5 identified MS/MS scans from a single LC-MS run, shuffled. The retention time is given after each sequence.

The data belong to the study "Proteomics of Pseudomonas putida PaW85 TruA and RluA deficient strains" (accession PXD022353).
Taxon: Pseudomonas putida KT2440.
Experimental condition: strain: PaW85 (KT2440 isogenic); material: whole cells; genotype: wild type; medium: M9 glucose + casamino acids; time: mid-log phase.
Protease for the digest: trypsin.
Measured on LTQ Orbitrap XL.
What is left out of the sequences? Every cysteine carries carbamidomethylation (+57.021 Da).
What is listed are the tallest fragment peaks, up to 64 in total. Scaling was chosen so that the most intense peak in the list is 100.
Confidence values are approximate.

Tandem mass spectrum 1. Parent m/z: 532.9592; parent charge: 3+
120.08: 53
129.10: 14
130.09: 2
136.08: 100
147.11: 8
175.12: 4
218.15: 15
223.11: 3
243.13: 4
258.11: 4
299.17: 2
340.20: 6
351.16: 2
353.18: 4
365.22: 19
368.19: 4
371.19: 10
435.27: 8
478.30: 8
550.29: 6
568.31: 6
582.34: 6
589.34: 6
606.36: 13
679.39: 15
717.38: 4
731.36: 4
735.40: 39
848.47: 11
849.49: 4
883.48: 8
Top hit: QGISLSYLEQLFAK
Certainty: 0.99
Competing matches: none
Annotation: 147.11 -> y1, 218.15 -> y2, 365.22 -> y3, 478.30 -> y4, 606.36 -> y5, 735.40 -> y6, 299.17 -> b3, 129.10 -> y1-18, 130.09 -> y1-17, 717.38 -> y6-18, 368.19 -> b4-18, 568.31 -> b6-18, 731.36 -> b7-18, 243.13 -> internal-LE, 258.11 -> internal-EQ, 353.18 -> internal-LEQ-18, 371.19 -> internal-LEQ, 120.08 -> immonium F, 136.08 -> immonium Y
tR = 255.0 min

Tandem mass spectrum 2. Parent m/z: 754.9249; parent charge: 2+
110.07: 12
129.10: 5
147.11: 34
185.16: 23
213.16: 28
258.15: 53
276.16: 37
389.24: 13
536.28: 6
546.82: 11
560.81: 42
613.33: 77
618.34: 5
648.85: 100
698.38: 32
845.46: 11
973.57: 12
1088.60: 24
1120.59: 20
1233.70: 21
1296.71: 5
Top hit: IVAHDKNLSAAIEK
Certainty: 0.99
Competing matches: none
Annotation: 147.11 -> y1, 276.16 -> y2, 389.24 -> y3, 618.34 -> y6, 845.46 -> y8, 973.57 -> y9, 1088.60 -> y10, 613.33 -> y11(2+), 1296.71 -> y12, 648.85 -> y12(2+), 698.38 -> y13(2+), 213.16 -> b2, 536.28 -> b5, 1120.59 -> b11, 560.81 -> b11(2+), 1233.70 -> b12, 129.10 -> y1-18, 258.15 -> y2-18, 185.16 -> a2, 110.07 -> immonium H
tR = 59.1 min

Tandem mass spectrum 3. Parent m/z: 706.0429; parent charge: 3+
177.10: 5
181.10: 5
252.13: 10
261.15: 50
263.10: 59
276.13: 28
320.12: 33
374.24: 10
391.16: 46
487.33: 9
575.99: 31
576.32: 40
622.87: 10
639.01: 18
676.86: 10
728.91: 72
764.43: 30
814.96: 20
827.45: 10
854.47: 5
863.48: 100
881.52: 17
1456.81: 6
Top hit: AGFDPTAPDLHLGHTVLINK
Certainty: 0.99
Competing matches: none
Annotation: 261.15 -> y2, 374.24 -> y3, 487.33 -> y4, 881.52 -> y8, 622.87 -> y11(2+), 1456.81 -> y13, 728.91 -> y13(2+), 764.43 -> y14(2+), 814.96 -> y15(2+), 863.48 -> y16(2+), 276.13 -> b3, 391.16 -> b4, 854.47 -> y16-18(2+), 263.10 -> internal-FD, 320.12 -> internal-GFD
tR = 149.7 min

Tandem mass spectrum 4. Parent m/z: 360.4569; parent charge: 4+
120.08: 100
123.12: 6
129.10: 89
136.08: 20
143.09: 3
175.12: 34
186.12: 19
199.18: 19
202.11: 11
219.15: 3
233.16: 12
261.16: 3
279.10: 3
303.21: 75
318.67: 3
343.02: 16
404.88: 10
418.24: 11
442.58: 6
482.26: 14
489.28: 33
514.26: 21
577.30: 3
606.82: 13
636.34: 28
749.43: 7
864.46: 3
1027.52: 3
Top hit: IIGKYDLFADKR
Certainty: 0.99
Competing matches: none
Annotation: 175.12 -> y1, 303.21 -> y2, 418.24 -> y3, 489.28 -> y4, 636.34 -> y5, 318.67 -> y5(2+), 749.43 -> y6, 864.46 -> y7, 1027.52 -> y8, 514.26 -> y8(2+), 606.82 -> y10(2+), 404.88 -> y10(3+), 442.58 -> y11(3+), 199.18 -> a2, 186.12 -> internal-GK, 233.16 -> internal-LF-28, 261.16 -> internal-LF, 279.10 -> internal-YD, 120.08 -> immonium F, 136.08 -> immonium Y
tR = 110.3 min

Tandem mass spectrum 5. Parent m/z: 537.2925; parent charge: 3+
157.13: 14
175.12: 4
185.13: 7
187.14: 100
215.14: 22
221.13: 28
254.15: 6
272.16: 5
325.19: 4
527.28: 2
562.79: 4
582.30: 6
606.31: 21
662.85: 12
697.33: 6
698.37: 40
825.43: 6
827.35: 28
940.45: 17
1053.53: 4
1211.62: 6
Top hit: TLALSAIDKDYMLR
Certainty: 0.99
Competing matches: none
Annotation: 175.12 -> y1, 582.30 -> y4, 697.33 -> y5, 825.43 -> y6, 940.45 -> y7, 1053.53 -> y8, 527.28 -> y8(2+), 562.79 -> y9(2+), 1211.62 -> y10, 606.31 -> y10(2+), 662.85 -> y11(2+), 698.37 -> y12(2+), 215.14 -> b2, 187.14 -> a2, 157.13 -> internal-LA-28, 185.13 -> internal-LA, 254.15 -> internal-ALS-18, 272.16 -> internal-ALS
tR = 162.3 min